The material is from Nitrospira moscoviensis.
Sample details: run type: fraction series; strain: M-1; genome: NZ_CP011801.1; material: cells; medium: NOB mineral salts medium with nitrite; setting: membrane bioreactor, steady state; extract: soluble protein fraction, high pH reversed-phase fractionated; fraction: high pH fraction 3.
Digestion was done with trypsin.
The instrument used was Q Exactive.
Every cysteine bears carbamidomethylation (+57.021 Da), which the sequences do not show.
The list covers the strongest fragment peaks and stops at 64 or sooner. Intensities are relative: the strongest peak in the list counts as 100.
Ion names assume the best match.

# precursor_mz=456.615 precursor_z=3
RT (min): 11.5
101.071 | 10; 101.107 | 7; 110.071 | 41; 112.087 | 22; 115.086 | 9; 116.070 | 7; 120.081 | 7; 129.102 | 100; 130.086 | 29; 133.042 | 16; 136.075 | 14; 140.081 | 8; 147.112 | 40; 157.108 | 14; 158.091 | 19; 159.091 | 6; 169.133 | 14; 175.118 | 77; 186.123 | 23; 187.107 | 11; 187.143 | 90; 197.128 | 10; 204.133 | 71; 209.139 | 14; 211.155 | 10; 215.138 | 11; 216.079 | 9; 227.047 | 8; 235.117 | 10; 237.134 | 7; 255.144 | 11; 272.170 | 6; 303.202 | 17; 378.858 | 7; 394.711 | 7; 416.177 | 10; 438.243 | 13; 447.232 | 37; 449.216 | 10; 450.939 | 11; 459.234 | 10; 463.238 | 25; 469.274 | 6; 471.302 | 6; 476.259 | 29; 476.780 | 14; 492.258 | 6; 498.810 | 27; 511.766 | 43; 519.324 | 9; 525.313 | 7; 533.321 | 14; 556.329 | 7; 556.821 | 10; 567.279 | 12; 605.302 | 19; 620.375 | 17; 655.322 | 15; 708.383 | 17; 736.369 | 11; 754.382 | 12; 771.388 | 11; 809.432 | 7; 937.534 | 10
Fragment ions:
147.112 → y1 +K
204.133 → y2 +G
303.202 → y3 +V
498.810 → y9 2+
556.329 → y10 2+ +D
620.375 → y11 2+ +K
129.102 → b2 2+ +KK
476.780 → b8 2+
533.321 → b9 2+ +L
130.086 → y1-NH3
186.123 → y2-H2O
187.107 → y2-NH3
101.107 → a1
450.939 → p-NH3 3+
112.087 → imm R-NH3
Putative peptide: KKDERPVVLVGK (confidence 99%)
Theoretical neutral mass: 1366.8296 Da
Share of listed intensity explained: 35%
Cleavages seen: 7 of 11
Organism: Nitrospira moscoviensis